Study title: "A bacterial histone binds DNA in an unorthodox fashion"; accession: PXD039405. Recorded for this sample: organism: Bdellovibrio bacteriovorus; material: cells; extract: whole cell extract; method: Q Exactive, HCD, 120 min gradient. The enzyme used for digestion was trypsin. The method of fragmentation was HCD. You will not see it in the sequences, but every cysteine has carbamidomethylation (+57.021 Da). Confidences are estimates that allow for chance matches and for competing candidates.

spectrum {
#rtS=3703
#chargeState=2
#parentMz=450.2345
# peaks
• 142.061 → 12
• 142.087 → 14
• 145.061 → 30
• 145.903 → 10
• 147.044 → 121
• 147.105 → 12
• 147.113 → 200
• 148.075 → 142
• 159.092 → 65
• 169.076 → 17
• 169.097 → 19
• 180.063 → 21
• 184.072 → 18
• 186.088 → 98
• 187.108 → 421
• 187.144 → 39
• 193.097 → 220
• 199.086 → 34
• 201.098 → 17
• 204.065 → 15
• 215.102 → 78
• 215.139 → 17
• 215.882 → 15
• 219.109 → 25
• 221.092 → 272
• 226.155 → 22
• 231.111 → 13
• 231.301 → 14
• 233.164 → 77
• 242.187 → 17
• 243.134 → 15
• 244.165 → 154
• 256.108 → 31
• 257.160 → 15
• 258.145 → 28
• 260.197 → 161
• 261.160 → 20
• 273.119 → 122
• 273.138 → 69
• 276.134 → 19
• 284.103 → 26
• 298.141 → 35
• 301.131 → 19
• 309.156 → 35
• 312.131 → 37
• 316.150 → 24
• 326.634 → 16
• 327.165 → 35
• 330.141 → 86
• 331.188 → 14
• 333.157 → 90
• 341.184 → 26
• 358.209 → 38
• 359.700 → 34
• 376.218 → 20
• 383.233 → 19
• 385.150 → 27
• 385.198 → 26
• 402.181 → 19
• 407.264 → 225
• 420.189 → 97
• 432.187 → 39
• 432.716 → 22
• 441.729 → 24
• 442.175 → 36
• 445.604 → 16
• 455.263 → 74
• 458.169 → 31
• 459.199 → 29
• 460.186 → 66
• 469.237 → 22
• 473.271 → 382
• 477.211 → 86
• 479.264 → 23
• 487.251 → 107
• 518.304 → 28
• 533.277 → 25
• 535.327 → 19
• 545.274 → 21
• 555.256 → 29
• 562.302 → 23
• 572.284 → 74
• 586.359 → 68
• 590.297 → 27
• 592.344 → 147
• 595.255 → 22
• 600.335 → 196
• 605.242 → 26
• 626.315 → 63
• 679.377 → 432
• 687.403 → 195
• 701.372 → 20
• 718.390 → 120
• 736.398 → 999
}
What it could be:
  YGSGQFLK [99%]
Error: -0.5 ppm | Intensity explained: 49% | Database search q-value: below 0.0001 | Observed mass: 898.454 Da | Residues the ladder does not order: none
Explained peaks: 147.11 -> y1 | 260.20 -> y2 | 407.26 -> y3 | 535.33 -> y4 | 592.34 -> y5 | 679.38 -> y6 | 736.40 -> y7 | 221.09 -> b2 | 242.19 -> y2-18 | 331.19 -> y6-18^2+ | 718.39 -> y7-18 | 359.70 -> y7-18^2+ | 193.10 -> a2 | 145.06 -> int GS | 186.09 -> int GQ | 233.16 -> int FL-28 | 261.16 -> int FL | 273.12 -> int SGQ | 276.13 -> int QF | 330.14 -> int GSGQ | 333.16 -> int GQF | 420.19 -> int SGQF